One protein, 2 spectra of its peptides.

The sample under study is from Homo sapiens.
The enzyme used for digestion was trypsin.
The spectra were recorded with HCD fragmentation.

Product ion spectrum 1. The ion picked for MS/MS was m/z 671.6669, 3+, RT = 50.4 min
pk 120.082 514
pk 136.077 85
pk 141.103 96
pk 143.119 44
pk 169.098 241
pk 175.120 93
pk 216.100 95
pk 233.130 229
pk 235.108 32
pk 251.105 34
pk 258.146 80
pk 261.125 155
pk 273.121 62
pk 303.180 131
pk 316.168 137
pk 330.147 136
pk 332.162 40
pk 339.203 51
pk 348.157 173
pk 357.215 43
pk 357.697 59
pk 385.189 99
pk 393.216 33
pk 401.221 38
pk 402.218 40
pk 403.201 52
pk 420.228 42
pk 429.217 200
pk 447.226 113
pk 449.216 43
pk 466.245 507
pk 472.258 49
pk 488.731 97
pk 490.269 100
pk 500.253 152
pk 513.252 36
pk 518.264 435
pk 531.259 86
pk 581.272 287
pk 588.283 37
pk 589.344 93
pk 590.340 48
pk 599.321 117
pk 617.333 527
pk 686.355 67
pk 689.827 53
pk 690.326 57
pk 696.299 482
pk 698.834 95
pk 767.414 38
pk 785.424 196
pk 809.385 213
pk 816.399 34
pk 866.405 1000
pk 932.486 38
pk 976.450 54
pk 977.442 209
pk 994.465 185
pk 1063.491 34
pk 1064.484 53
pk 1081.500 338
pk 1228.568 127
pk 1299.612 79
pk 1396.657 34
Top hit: PYSVAVPAFSQGLDDYGAR
Conf.: 0.99
Other candidates: nothing close
Marked peaks:
175.12,y1
303.18,y3
466.25,y4
581.27,y5
696.30,y6
809.39,y7
866.41,y8
994.47,y9
1081.50,y10
1228.57,y11
1299.61,y12
1396.66,y13
698.83,y13 2+
261.13,b2
348.16,b3
447.23,b4
518.26,b5
617.33,b6
785.42,b8
932.49,b9
449.22,y4-NH3
976.45,y9-H2O
977.44,y9-NH3
488.73,y9-H2O 2+
1063.49,y10-H2O
689.83,y13-H2O 2+
690.33,y13-NH3 2+
330.15,b3-H2O
429.22,b4-H2O
500.25,b5-H2O
599.32,b6-H2O
767.41,b8-H2O
233.13,a2
490.27,a5
141.10,int(PA-CO)
169.10,int(PA)
216.10,int(SQ)
235.11,int(FS)
251.11,int(YS)
258.15,int(SVA)
273.12,int(SQG)
316.17,int(PAF)
339.20,int(AVPA)
357.22,int(SVAV)
403.20,int(PAFS)
531.26,int(PAFSQ)
588.28,int(PAFSQG)
120.08,immonium F
136.08,immonium Y

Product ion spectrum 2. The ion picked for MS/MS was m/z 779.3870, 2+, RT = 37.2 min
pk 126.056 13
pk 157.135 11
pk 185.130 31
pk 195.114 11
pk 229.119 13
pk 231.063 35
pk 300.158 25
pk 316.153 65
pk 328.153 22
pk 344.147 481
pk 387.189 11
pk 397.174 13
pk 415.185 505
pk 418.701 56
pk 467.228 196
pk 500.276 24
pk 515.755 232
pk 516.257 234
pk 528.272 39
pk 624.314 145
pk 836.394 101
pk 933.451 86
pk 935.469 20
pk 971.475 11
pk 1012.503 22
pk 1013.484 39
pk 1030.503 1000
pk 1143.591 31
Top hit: DDLAIPPPDYGAASR
Conf.: 0.99
Other candidates: nothing close
Marked peaks:
624.31,y6
836.39,y8
418.70,y8 2+
933.45,y9
467.23,y9 2+
1030.50,y10
515.76,y10 2+
1143.59,y11
231.06,b2
344.15,b3
415.19,b4
528.27,b5
1013.48,y10-NH3
397.17,b4-H2O
316.15,a3
387.19,a4
500.28,a5
157.14,int(LA-CO)
185.13,int(LA)
195.11,int(PP)
229.12,int(DL)
300.16,int(DLA)
516.26,y10 2+ iso1

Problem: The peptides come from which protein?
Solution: BAR/IMD domain-containing adapter protein 2 (BAIAP2, Q9UQB8).

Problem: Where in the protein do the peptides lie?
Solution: DDLAIPPPDYGAASR (462-476), PYSVAVPAFSQGLDDYGAR (490-508).

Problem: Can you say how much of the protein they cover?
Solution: They account for 34 of the protein's 552 residues (6%).